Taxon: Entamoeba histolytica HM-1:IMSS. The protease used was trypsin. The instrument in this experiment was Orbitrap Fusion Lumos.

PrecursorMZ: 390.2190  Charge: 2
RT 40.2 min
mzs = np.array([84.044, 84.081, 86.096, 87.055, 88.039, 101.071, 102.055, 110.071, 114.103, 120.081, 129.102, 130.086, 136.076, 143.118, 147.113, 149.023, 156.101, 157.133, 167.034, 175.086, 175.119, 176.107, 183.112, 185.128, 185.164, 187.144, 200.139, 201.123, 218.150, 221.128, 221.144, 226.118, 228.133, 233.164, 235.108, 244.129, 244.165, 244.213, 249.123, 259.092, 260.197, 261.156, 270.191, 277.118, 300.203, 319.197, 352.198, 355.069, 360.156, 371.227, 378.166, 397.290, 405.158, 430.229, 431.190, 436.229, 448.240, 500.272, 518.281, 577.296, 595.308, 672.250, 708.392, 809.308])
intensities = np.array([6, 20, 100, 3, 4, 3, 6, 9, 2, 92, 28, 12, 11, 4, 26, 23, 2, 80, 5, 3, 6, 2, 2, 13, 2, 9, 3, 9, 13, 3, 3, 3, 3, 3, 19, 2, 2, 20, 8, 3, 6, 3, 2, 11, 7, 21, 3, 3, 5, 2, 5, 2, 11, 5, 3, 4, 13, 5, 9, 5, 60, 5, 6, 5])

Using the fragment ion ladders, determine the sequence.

Precursor: m/z 390.2190; charge: 2+; neutral mass: 778.423 Da.

Series: y; read from: C-terminus; start: water plus a proton (19.018):
y1 147.113: +128.095 = K
y2 218.150: +71.037 = A
y3 319.197: +101.047 = T
y4 448.240: +129.043 = E
y5 595.308: +147.068 = F
y6 708.392: +113.084 = L/I
From the final y ion to the whole peptide (MH+): 71.04 = A

The matched peptide reads ALFETAK and has a calculated mass of 778.423 Da. The ladders do not distinguish L from I.

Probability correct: 0.99
Matched peaks:
84.044 → E-H2O immonium
84.081 → K-NH3 immonium
86.096 → L/I immonium
102.055 → E immonium
120.081 → F immonium
129.102 → y(1)-H2O
130.086 → y(1)-NH3
147.113 → y(1)
157.133 → a(2)
185.128 → b(2)
200.139 → y(2)-H2O
201.123 → y(2)-NH3
218.150 → y(2)
249.123 → int FE-CO
277.118 → int FE
319.197 → y(3)
360.156 → int FET-H2O
378.166 → int FET
430.229 → y(4)-H2O
448.240 → y(4)
577.296 → y(5)-H2O
595.308 → y(5)
708.392 → y(6)